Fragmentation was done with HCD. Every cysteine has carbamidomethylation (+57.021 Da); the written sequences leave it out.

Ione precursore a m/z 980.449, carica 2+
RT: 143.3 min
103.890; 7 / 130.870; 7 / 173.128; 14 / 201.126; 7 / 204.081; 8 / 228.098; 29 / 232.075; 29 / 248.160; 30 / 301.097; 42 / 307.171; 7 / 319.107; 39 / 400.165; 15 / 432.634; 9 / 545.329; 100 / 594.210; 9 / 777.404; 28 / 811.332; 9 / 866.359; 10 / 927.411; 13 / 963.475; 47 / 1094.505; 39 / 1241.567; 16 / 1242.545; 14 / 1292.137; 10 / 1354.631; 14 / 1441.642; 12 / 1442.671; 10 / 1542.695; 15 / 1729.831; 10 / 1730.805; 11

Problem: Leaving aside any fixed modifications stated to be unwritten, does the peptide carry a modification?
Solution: Yes, report oxidation on M8.

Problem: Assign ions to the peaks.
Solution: y2 (248.160), y5 (545.329), y7 (777.404), y9 (963.475), y10 (1094.505), y11 (1241.567), y12 (1354.631), y13 (1441.642), y14 (1542.695), b2 (232.075), b3 (319.107), b8 (866.359), b3-H2O (301.097), b4-H2O (400.165), a2 (204.081)

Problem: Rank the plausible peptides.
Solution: ACSVTSLM[+15.9949]MGETMPSITK, confident